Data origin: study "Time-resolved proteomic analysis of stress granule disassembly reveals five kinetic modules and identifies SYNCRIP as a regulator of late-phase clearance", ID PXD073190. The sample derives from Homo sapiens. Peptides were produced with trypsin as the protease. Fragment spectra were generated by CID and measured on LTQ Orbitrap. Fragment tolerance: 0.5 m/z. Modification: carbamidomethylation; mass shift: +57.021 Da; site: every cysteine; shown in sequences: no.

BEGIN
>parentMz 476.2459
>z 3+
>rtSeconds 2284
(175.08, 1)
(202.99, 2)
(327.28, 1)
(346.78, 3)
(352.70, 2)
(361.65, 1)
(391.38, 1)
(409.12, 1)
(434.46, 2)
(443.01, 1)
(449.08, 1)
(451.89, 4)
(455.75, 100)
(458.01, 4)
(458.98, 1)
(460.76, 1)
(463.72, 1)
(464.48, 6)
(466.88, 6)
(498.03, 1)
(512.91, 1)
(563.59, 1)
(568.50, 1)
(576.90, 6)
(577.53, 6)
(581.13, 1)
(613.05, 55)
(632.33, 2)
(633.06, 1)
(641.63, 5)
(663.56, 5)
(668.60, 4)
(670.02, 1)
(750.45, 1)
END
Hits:
1. SGEGTLLDLHQ[Deamidated]QK (confidence 15%)
2. SGEGTLLDLHQQK isolated at M+1 (confidence 10%)
3. SGEGTLLDLHQQ[Deamidated]K (confidence 5%)
4. other (confidence 70%)
Observed mass: 1425.716 Da
Interpreted peaks, assuming the first: b_11^2 576.90; y_10^2 577.53